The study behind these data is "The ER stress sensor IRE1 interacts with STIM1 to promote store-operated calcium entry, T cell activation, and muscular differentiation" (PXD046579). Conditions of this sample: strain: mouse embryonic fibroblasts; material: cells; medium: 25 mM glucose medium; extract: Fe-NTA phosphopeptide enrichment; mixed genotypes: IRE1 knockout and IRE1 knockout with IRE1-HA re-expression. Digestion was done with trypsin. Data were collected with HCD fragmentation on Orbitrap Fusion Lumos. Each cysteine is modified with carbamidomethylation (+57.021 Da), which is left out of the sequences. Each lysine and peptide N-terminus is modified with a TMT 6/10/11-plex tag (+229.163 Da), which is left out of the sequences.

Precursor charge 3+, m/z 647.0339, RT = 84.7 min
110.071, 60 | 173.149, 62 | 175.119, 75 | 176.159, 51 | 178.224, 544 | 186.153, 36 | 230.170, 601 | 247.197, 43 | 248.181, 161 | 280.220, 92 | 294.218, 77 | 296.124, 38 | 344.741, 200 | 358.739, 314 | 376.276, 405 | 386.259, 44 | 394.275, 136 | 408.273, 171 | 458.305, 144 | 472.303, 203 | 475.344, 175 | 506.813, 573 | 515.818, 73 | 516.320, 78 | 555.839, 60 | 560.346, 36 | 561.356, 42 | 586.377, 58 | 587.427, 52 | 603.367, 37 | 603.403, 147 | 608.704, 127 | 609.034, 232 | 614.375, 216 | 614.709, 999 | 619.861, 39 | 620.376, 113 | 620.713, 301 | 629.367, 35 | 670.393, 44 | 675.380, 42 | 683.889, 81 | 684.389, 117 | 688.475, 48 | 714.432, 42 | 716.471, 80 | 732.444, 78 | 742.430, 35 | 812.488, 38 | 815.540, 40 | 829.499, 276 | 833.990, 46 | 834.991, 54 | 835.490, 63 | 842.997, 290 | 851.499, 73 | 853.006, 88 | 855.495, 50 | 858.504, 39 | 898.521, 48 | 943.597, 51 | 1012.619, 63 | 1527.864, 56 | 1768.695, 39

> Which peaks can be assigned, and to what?
ion	m/z
y1	376.28
y2	475.34
y3	603.40
y4	732.44
y5	829.50
b1	587.43
b1²⁺	294.22
b2	716.47
b2²⁺	358.74
b3	815.54
b3²⁺	408.27
b4	943.60
b4²⁺	472.30
y3-NH3	586.38
y4-H2O	714.43
y6-H3PO4	898.52
b5-H3PO4	1012.62
b5-H3PO4²⁺	506.81
b7-H3PO4²⁺	619.86
b8-H3PO4²⁺	683.89
a2	688.48
p-H3PO4³⁺	614.38
whole tag	230.17
b8-H3PO4²⁺+i	684.39

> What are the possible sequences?
  KEVQS[Phospho]PEQVK (near certain)

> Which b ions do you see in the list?
b1, b2, b3 and b4.

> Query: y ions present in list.
y1, y2, y3, y4 and y5.

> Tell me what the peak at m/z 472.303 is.
m/z: 472.303 | Ion: b4²⁺ | Description: the first 4 residues (KEVQ), charge 2+